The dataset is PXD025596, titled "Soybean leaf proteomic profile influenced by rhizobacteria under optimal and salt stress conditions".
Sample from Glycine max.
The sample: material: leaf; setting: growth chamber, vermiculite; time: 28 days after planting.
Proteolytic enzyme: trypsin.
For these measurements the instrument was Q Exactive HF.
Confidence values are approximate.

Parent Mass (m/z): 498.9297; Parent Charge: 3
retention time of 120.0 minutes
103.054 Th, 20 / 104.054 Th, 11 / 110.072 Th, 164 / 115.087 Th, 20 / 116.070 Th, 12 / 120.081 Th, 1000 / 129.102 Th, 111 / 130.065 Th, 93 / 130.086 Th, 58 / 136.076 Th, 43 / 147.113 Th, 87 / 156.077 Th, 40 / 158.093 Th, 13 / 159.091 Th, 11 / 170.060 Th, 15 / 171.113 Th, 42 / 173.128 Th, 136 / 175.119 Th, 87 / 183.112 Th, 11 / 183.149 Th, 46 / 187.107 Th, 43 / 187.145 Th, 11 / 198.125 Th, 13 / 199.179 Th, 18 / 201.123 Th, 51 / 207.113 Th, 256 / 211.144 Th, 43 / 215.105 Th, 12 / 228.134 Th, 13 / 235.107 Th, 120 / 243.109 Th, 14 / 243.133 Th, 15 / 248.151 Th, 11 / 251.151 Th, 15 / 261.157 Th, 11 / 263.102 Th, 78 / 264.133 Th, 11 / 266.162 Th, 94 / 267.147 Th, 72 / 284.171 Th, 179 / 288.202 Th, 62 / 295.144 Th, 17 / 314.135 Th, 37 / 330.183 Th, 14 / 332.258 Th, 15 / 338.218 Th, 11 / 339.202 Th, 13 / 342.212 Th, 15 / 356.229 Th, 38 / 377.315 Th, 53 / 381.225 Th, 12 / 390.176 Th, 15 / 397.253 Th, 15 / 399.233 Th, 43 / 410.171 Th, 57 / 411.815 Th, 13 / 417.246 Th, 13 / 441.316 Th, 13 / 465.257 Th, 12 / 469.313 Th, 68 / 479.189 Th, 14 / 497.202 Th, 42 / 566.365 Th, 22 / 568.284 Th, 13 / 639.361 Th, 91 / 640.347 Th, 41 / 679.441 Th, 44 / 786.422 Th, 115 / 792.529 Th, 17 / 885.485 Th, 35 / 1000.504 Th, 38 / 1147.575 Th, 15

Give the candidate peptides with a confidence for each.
{"ISFFDVFGNAIHK": "confident, 99%"}

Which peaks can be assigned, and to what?
110.07 -> immonium H | 120.08 -> immonium F | 129.10 -> y1-H2O | 130.09 -> y1-NH3 | 147.11 -> y1 | 173.13 -> a2 | 183.11 -> b2-H2O | 201.12 -> b2 | 207.11 -> internal-SF-CO | 235.11 -> internal-SF | 243.11 -> internal-GNA | 251.15 -> internal-IH | 263.10 -> internal-FD | 266.16 -> y2-H2O | 267.15 -> y2-NH3 | 284.17 -> y2 | 295.14 -> internal-FF | 330.18 -> b3-H2O | 390.18 -> internal-FGNA | 397.25 -> y3 | 410.17 -> internal-FFD | 497.20 -> internal-SFFD | 639.36 -> y6 | 786.42 -> y7 | 885.49 -> y8 | 1000.50 -> y9 | 1147.58 -> y10

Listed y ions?
y1, y2, y3, y6, y7, y8, y9 and y10.

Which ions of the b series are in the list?
b2.

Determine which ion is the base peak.
The signal at m/z 120.081 is annotated immonium F: the immonium ion of phenylalanine.